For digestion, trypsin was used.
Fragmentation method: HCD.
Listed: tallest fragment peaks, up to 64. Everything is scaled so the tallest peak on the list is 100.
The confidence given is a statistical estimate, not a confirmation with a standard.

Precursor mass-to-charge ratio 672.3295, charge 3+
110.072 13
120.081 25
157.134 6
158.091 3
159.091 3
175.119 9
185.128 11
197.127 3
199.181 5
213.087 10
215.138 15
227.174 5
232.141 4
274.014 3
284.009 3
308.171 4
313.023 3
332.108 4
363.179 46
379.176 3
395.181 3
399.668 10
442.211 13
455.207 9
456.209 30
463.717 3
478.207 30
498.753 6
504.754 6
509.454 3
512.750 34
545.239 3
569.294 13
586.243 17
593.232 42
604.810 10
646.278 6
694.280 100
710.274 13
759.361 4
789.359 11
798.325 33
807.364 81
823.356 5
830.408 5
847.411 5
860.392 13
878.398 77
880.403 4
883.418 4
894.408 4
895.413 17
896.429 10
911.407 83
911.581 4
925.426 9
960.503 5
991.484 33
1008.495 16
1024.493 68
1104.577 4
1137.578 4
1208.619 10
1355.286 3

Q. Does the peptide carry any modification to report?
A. Yes. The peptide carries the following: oxidation on M4.

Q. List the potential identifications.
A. VAHM(+15.99)MPDILLALTDDMGR
Estimated confidence: 0.95

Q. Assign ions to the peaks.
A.
| m/z | ion |
|---|---|
| 110.072 | imm(H) |
| 157.134 | internal LA-CO |
| 158.091 | y1-NH3 |
| 175.119 | y1 |
| 185.128 | internal LA |
| 197.127 | internal LT-H2O |
| 199.181 | internal IL-CO |
| 213.087 | internal PD |
| 215.138 | internal LT |
| 227.174 | internal IL |
| 232.141 | y2 |
| 308.171 | b3 |
| 332.108 | internal TDD |
| 363.179 | y3 |
| 395.181 | y7-H2O(2+) |
| 399.668 | b7(2+) |
| 455.207 | b4 |
| 456.209 | b8(2+) |
| 478.207 | y4 |
| 512.750 | b9(2+) |
| 569.294 | b10(2+) |
| 586.243 | b5 |
| 593.232 | y5 |
| 604.810 | b11(2+) |
| 694.280 | y6 |
| 789.359 | y7-H2O |
| 798.325 | b7 |
| 807.364 | y7 |
| 847.411 | b8-CH4SO |
| 860.392 | y8-H2O |
| 878.398 | y8 |
| 883.418 | b16-H2O(2+) |
| 911.407 | b8 |
| 991.484 | y9 |
| 1024.493 | b9 |
| 1104.577 | y10 |
| 1137.578 | b10 |
| 1208.619 | b11 |

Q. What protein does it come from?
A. Lecithin retinol acyltransferase (LRAT, O95237), residues 70 to 87.